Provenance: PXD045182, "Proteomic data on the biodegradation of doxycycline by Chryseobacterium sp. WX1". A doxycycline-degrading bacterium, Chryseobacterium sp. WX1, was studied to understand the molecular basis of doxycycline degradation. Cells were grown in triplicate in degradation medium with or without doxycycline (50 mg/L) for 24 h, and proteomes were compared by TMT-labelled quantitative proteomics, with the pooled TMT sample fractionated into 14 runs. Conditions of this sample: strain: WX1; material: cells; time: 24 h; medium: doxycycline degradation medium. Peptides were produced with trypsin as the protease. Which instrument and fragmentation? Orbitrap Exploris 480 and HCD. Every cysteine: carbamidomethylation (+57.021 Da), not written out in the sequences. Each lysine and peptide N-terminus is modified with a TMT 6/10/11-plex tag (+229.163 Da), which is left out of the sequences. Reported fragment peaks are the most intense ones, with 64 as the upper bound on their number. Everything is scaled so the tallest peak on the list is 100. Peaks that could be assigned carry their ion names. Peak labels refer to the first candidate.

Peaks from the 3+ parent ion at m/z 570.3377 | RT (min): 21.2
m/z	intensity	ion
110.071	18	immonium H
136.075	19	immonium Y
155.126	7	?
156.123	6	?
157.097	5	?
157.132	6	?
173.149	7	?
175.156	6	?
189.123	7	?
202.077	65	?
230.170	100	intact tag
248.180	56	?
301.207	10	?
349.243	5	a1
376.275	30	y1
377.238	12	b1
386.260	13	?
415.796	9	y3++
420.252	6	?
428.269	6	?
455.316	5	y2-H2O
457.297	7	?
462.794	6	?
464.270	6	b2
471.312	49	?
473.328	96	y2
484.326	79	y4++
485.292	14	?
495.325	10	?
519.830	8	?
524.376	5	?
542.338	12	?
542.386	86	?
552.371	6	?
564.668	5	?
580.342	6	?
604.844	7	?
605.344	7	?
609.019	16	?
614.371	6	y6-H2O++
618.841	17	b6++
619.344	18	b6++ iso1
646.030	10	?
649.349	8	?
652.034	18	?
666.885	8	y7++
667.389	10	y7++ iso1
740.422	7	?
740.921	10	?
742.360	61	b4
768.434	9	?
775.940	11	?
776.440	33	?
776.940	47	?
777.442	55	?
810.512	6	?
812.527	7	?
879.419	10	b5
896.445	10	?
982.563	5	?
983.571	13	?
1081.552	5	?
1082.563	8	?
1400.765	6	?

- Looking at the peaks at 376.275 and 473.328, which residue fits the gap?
  Observed difference: 97.053. Matching residue: proline (P). Residue mass: 97.053.

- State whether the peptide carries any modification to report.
  Nope.

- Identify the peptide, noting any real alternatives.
  FSYDHKPK
Match probability: 0.99

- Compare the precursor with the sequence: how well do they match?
  By calculation the m/z is 570.3378, which means an error of -0.2 ppm.